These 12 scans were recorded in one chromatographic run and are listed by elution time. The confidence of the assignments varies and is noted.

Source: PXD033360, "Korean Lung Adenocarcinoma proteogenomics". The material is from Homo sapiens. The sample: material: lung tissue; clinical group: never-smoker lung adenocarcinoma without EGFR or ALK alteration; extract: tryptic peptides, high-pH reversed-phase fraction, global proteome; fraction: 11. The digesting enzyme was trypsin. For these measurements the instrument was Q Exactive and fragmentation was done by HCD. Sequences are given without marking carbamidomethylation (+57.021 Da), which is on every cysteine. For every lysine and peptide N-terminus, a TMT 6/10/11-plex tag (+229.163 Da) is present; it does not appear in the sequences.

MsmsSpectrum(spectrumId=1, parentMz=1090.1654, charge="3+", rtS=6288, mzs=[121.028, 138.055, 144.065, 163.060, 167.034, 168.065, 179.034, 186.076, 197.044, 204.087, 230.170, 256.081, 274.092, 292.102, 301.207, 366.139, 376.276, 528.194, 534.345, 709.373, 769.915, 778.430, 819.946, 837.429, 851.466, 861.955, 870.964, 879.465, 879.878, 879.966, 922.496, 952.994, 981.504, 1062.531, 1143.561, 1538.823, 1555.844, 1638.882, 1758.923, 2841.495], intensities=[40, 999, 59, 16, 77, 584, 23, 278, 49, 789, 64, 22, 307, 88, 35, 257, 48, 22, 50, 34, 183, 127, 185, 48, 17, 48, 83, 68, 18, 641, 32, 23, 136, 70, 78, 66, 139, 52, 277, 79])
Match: ASSSFQANGTK, glycosylated (about 1712 Da of glycan, composition uncertain), taking the precursor as the M+1 isotope peak
Probability: 90%
Observed mass: 3267.474 Da
Marked peaks:
- 376.276: y1
- 534.345: y3
- 301.207: b1
- 709.373: b5
- 837.429: b6
- 138.055: oxonium HexNAc fragment
- 144.065: oxonium HexNAc fragment
- 168.065: oxonium HexNAc-2H2O
- 186.076: oxonium HexNAc-H2O
- 204.087: oxonium HexNAc
- 366.139: oxonium HexHexNAc
- 528.194: oxonium Hex2HexNAc
- 778.430: Y0(2+)
- 879.966: Y1(2+)
- 952.994: Y1+Fuc(2+)
- 981.504: Y2(2+)
- 1062.531: Y3(2+)
- 1143.561: Y4(2+)
- 1555.844: Y0
- 1758.923: Y1
- 230.170: intact tag

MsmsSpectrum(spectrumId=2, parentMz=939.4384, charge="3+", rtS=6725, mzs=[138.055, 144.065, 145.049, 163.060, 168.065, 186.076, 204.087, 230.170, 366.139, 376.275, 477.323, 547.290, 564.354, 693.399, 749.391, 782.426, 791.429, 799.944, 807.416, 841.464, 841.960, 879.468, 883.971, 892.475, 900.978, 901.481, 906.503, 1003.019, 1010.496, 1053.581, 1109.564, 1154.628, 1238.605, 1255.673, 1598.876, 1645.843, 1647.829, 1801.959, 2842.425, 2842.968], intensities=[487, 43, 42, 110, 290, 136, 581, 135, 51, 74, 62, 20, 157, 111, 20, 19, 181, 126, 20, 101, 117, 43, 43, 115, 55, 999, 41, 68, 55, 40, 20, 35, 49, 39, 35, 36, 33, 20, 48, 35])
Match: N(HexNAc2Hex5)TTFNVESTK picked at isotope +1
Probability: 90%
Taxon: Homo sapiens; Observed mass: 2815.293 Da (M+1 peak)
Marked peaks:
- 376.275: y1
- 477.323: y2
- 564.354: y3
- 693.399: y4
- 1053.581: y7
- 1154.628: y8
- 1255.673: y9
- 807.416: b5
- 138.055: oxonium HexNAc fragment
- 144.065: oxonium HexNAc fragment
- 168.065: oxonium HexNAc-2H2O
- 186.076: oxonium HexNAc-H2O
- 204.087: oxonium HexNAc
- 366.139: oxonium HexHexNAc
- 799.944: Y0(2+)
- 901.481: Y1(2+)
- 1003.019: Y2(2+)
- 1598.876: Y0
- 1801.959: Y1
- 230.170: intact tag

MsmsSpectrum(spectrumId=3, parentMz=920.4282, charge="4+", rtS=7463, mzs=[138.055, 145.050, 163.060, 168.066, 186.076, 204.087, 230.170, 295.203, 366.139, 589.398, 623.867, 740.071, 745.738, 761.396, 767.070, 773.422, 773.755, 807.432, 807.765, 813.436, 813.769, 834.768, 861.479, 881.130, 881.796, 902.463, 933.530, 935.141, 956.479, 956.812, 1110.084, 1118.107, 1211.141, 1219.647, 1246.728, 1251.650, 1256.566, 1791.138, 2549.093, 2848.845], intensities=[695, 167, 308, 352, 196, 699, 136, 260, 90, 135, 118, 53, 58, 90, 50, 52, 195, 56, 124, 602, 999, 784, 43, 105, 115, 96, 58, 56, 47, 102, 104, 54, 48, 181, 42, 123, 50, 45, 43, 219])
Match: N(HexNAc2Hex6)M(ox)SFVNDLTVTQDGRK picked at isotope +1
Probability: 90%
Taxon: Homo sapiens; Observed mass: 3677.684 Da (M+1 peak)
Marked peaks:
- 589.398: y3
- 295.203: y3(2+)
- 933.530: y6
- 1246.728: y9
- 623.867: y9(2+)
- 861.479: y13(2+)
- 138.055: oxonium HexNAc fragment
- 168.066: oxonium HexNAc-2H2O
- 186.076: oxonium HexNAc-H2O
- 204.087: oxonium HexNAc
- 366.139: oxonium HexHexNAc
- 767.070: Y0(3+)
- 834.768: Y1(3+)
- 902.463: Y2(3+)
- 956.479: Y3(3+)
- 1251.650: Y1(2+)
- 230.170: intact tag
- 956.812: Y3(3+) 13C

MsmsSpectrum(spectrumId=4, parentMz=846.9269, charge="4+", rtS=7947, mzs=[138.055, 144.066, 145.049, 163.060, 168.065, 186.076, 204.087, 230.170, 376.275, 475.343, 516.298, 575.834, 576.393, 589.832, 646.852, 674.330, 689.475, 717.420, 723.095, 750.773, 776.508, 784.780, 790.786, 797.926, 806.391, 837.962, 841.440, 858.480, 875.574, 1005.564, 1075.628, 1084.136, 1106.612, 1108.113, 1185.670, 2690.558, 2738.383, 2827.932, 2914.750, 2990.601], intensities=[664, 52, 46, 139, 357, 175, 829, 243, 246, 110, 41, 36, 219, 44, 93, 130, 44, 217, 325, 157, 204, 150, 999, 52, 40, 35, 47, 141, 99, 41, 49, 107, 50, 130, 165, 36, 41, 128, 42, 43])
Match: SQNDKFN(HexNAc2Hex5)VSLTVK picked at isotope +1
Probability: 90%
Taxon: Homo sapiens; Observed mass: 3383.678 Da (M+1 peak)
Marked peaks:
- 376.275: y1
- 475.343: y2
- 576.393: y3
- 689.475: y4
- 776.508: y5
- 875.574: y6
- 674.330: b4
- 516.298: b5(2+)
- 589.832: b6(2+)
- 646.852: b7(2+)
- 837.962: b11-18(2+)
- 138.055: oxonium HexNAc fragment
- 144.066: oxonium HexNAc fragment
- 168.065: oxonium HexNAc-2H2O
- 186.076: oxonium HexNAc-H2O
- 204.087: oxonium HexNAc
- 723.095: Y0(3+)
- 790.786: Y1(3+)
- 858.480: Y2(3+)
- 1084.136: Y0(2+)
- 1185.670: Y1(2+)
- 230.170: intact tag

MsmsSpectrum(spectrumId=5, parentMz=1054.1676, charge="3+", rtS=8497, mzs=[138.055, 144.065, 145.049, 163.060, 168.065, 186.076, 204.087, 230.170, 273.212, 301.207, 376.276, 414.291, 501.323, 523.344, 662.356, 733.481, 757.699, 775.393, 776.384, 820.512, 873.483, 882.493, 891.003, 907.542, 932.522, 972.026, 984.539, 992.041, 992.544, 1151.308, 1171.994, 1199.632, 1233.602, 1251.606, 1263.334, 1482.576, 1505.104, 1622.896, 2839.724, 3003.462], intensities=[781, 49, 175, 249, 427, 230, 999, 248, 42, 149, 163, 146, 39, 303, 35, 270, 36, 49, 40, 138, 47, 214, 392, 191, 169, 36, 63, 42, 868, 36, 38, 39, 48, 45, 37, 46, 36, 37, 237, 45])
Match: ALSCN(HexNAc2Hex6)VSSPIFK picked at isotope +1
Probability: 90%
Taxon: Homo sapiens; Observed mass: 3159.481 Da (M+1 peak)
Marked peaks:
- 376.276: y1
- 523.344: y2
- 733.481: y4
- 820.512: y5
- 907.542: y6
- 301.207: b1
- 414.291: b2
- 501.323: b3
- 775.393: b5
- 273.212: a1
- 138.055: oxonium HexNAc fragment
- 144.065: oxonium HexNAc fragment
- 168.065: oxonium HexNAc-2H2O
- 186.076: oxonium HexNAc-H2O
- 204.087: oxonium HexNAc
- 891.003: Y0(2+)
- 992.544: Y1(2+)
- 230.170: intact tag

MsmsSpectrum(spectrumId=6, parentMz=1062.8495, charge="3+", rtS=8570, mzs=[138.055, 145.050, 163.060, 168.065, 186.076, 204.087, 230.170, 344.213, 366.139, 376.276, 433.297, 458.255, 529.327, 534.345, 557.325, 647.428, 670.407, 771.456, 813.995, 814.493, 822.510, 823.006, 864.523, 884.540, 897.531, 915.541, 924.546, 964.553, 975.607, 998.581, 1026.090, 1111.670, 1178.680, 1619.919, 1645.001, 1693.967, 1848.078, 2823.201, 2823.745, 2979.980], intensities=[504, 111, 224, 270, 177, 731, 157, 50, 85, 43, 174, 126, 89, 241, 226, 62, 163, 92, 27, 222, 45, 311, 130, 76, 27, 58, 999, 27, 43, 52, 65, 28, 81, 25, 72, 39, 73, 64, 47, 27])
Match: NNVITLN(HexNAc2Hex7)ITGK picked at isotope +1
Probability: 90%
Taxon: Homo sapiens; Observed mass: 3185.527 Da (M+1 peak)
Marked peaks:
- 376.276: y1
- 433.297: y2
- 534.345: y3
- 647.428: y4
- 975.607: y7
- 344.213: b1
- 458.255: b2
- 557.325: b3
- 670.407: b4
- 771.456: b5
- 884.540: b6
- 998.581: b7
- 1111.670: b8
- 529.327: a3
- 138.055: oxonium HexNAc fragment
- 168.065: oxonium HexNAc-2H2O
- 186.076: oxonium HexNAc-H2O
- 204.087: oxonium HexNAc
- 366.139: oxonium HexHexNAc
- 823.006: Y0(2+)
- 924.546: Y1(2+)
- 1026.090: Y2(2+)
- 1645.001: Y0
- 1848.078: Y1
- 230.170: intact tag

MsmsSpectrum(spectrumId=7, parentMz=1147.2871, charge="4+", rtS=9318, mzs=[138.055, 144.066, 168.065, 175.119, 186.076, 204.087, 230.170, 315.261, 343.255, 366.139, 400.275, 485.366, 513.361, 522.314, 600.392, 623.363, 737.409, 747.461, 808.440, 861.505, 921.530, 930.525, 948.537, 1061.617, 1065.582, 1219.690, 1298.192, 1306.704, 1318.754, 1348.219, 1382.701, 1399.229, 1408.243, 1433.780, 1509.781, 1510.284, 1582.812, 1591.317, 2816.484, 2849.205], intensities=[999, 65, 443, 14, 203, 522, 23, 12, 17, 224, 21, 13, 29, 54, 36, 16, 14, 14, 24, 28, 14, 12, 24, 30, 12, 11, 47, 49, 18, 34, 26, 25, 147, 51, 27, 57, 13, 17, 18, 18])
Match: LGLSFNSISAVDNGSLANTPHLR, glycosylated (about 1972 Da of glycan, composition uncertain), taking the precursor as the M+2 isotope peak
Probability: 90%
Observed mass: 4585.119 Da
Marked peaks:
- 175.119: y1
- 522.314: y4
- 623.363: y5
- 737.409: y6
- 808.440: y7
- 921.530: y8
- 1065.582: y10
- 343.255: b1
- 400.275: b2
- 513.361: b3
- 600.392: b4
- 747.461: b5
- 861.505: b6
- 948.537: b7
- 1061.617: b8
- 1219.690: b10
- 1318.754: b11
- 1433.780: b12
- 930.525: b7-18
- 315.261: a1
- 485.366: a3
- 138.055: oxonium HexNAc fragment
- 144.066: oxonium HexNAc fragment
- 168.065: oxonium HexNAc-2H2O
- 186.076: oxonium HexNAc-H2O
- 204.087: oxonium HexNAc
- 366.139: oxonium HexHexNAc
- 1306.704: Y0(2+)
- 1408.243: Y1(2+)
- 1509.781: Y2(2+)
- 1582.812: Y2+Fuc(2+)
- 230.170: intact tag
- 1510.284: Y2(2+) 13C

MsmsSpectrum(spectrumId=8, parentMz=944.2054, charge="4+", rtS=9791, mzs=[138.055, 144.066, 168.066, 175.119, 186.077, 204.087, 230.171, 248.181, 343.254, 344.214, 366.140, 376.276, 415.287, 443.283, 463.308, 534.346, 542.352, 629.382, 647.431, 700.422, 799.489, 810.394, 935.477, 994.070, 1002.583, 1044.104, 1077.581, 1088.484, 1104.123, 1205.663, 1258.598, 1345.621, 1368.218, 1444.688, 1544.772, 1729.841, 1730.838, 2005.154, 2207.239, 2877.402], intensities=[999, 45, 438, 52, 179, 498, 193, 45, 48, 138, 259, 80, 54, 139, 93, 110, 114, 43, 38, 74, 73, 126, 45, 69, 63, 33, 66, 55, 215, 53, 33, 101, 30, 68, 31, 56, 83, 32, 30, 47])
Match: unassigned
Observed mass: 3772.792 Da

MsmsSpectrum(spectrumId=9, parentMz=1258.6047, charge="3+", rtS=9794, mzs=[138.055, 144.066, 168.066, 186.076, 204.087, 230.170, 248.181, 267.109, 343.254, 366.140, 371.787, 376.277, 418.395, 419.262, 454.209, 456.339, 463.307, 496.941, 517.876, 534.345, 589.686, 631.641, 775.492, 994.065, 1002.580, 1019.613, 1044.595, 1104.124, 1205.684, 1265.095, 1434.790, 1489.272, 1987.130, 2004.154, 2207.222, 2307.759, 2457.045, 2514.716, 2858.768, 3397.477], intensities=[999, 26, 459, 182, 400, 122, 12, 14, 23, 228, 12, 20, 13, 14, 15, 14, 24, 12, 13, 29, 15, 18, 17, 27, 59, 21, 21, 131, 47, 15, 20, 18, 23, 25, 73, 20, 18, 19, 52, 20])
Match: ILNQTADMLQLASK with an N-glycan of about 1769 Da, composition not settled, taking the precursor as the M+1 isotope peak
Probability: 90%
Observed mass: 3772.792 Da
Marked peaks:
- 376.277: y1
- 463.307: y2
- 534.345: y3
- 775.492: y5
- 1019.613: y7
- 1205.684: y9
- 1434.790: y11
- 343.254: b1
- 456.339: b2
- 1002.580: y7-17
- 138.055: oxonium HexNAc fragment
- 144.066: oxonium HexNAc fragment
- 168.066: oxonium HexNAc-2H2O
- 186.076: oxonium HexNAc-H2O
- 204.087: oxonium HexNAc
- 366.140: oxonium HexHexNAc
- 1104.124: Y1(2+)
- 2004.154: Y0
- 2207.222: Y1
- 230.170: intact tag

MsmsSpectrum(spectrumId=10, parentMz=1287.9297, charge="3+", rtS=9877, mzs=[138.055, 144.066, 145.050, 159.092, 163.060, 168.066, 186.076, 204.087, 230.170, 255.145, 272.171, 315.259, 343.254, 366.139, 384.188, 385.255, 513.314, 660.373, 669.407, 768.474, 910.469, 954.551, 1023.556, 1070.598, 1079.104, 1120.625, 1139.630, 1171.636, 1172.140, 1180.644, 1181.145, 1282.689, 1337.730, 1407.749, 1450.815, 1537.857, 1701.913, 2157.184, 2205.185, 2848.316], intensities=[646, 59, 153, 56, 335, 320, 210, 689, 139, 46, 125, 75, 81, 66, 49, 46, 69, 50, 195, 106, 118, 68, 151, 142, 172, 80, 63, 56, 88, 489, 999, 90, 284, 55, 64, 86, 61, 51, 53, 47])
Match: LN(HexNAc2Hex8)YSLPTGQWVGVQLPR picked at isotope +2
Probability: 90%
Taxon: Homo sapiens; Observed mass: 3860.767 Da (M+2 peak)
Marked peaks:
- 272.171: y2
- 385.255: y3
- 513.314: y4
- 669.407: y6
- 768.474: y7
- 954.551: y8
- 1139.630: y10
- 1337.730: y12
- 1450.815: y13
- 1537.857: y14
- 343.254: b1
- 255.145: y2-17
- 315.259: a1
- 138.055: oxonium HexNAc fragment
- 144.066: oxonium HexNAc fragment
- 168.066: oxonium HexNAc-2H2O
- 186.076: oxonium HexNAc-H2O
- 204.087: oxonium HexNAc
- 366.139: oxonium HexHexNAc
- 1079.104: Y0(2+)
- 1180.644: Y1(2+)
- 2157.184: Y0
- 384.188: int. PTGQ
- 159.092: W immonium
- 230.170: intact tag
- 1181.145: Y1(2+) 13C

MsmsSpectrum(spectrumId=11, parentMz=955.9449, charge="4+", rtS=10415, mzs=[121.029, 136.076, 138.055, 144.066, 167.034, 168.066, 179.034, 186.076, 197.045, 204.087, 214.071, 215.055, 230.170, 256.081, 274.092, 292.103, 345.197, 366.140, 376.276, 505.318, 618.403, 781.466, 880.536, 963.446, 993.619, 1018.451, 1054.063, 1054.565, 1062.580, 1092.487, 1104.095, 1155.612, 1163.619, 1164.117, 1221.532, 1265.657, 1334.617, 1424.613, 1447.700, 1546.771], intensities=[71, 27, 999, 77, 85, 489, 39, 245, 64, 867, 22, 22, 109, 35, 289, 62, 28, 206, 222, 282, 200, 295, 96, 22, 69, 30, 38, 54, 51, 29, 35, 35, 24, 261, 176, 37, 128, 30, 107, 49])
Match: DNATEEEILVYLEK carrying about 1696 Da of N-glycan of unsettled composition, taking the precursor as the M+1 isotope peak
Probability: 90%
Observed mass: 3819.750 Da
Marked peaks:
- 376.276: y1
- 505.318: y2
- 618.403: y3
- 781.466: y4
- 880.536: y5
- 993.619: y6
- 345.197: b1
- 1018.451: b7
- 138.055: oxonium HexNAc fragment
- 144.066: oxonium HexNAc fragment
- 168.066: oxonium HexNAc-2H2O
- 186.076: oxonium HexNAc-H2O
- 204.087: oxonium HexNAc
- 366.140: oxonium HexHexNAc
- 1062.580: Y0(2+)
- 1164.117: Y1(2+)
- 1265.657: Y2(2+)
- 136.076: Y immonium
- 230.170: intact tag

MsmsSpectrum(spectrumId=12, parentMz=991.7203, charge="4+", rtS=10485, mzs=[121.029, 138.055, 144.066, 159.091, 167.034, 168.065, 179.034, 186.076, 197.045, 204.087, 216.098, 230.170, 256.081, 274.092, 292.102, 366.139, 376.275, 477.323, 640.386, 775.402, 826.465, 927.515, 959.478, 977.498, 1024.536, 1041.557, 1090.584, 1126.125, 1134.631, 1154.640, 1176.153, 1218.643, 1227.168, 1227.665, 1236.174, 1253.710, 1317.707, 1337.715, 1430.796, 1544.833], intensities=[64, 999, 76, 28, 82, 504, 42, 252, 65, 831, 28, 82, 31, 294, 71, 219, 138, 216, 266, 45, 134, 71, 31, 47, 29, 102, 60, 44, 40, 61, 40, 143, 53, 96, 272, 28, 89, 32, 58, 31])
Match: LN(HexNAc3Hex4Fuc1NeuAc1)DTTLQVLNTWYTK picked at isotope +1
Probability: 90%
Taxon: Homo sapiens; Observed mass: 3962.852 Da (M+1 peak)
Marked peaks:
- 376.275: y1
- 477.323: y2
- 640.386: y3
- 826.465: y4
- 927.515: y5
- 1041.557: y6
- 1154.640: y7
- 1253.710: y8
- 1024.536: y6-17
- 138.055: oxonium HexNAc fragment
- 144.066: oxonium HexNAc fragment
- 168.065: oxonium HexNAc-2H2O
- 186.076: oxonium HexNAc-H2O
- 204.087: oxonium HexNAc
- 274.092: oxonium NeuAc-H2O
- 292.102: oxonium NeuAc
- 366.139: oxonium HexHexNAc
- 1134.631: Y0(2+)
- 1236.174: Y1(2+)
- 1337.715: Y2(2+)
- 216.098: int. NT
- 159.091: W immonium
- 230.170: intact tag